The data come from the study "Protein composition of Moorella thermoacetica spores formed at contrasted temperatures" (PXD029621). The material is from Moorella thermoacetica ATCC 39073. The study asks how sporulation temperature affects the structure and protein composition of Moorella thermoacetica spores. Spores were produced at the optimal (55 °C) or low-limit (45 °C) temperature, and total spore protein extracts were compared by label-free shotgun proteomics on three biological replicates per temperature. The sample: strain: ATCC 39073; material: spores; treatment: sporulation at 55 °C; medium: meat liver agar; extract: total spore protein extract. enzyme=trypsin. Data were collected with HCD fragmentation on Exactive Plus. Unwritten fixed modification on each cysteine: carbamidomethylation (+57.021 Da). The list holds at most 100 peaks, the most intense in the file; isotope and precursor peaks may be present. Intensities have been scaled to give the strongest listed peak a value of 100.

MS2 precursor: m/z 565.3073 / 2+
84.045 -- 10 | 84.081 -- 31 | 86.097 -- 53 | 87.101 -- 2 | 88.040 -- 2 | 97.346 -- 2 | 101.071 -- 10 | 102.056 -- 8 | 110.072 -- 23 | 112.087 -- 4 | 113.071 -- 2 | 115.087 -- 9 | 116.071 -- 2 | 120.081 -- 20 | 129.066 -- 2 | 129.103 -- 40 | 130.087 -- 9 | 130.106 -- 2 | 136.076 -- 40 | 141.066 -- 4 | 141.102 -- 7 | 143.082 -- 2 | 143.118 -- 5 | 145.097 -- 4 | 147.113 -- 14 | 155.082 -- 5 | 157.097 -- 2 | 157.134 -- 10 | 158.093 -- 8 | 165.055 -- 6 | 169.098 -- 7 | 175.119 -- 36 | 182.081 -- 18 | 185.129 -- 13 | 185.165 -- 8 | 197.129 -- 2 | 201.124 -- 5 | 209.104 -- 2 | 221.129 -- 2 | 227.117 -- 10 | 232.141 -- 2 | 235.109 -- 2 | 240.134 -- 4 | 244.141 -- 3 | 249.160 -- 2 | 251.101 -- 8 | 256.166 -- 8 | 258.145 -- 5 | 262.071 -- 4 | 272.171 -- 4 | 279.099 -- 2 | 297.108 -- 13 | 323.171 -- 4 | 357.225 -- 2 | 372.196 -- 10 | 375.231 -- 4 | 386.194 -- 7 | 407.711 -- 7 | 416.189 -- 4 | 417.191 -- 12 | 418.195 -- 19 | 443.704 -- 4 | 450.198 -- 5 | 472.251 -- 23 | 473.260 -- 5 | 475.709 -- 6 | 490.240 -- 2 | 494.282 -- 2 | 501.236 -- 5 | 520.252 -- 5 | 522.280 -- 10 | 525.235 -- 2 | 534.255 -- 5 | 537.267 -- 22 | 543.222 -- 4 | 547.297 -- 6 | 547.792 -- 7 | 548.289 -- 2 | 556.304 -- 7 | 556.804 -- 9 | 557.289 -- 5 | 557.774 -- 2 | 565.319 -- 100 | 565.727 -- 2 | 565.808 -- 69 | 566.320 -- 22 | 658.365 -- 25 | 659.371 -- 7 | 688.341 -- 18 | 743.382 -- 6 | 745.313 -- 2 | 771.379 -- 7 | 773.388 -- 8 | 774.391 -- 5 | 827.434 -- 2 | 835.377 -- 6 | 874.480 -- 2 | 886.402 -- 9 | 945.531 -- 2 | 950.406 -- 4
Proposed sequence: SRLN[Deamidated]GNLAGAR
Conf.: high, 98%
Other contenders: nothing close
Formula: C45H80N18O16; Mass error: +0.1 ppm; Bond coverage: 5 of 10; Observed mass: 1128.600 Da
Identified fragments: {"86.10": "immonium L/I", "87.10": "immonium L/I isotope", "112.09": "immonium R-NH3", "158.09": "y(1)-NH3", "175.12": "y(1)", "227.12": "b(2)-NH3", "244.14": "b(2)", "357.23": "b(3)", "472.25": "b(4)", "556.30": "precursor-H2O^2+", "556.80": "precursor-H2O^2+ isotope", "658.37": "y(7)", "659.37": "y(7) isotope", "773.39": "y(8)", "774.39": "y(8) isotope", "827.43": "b(8)"}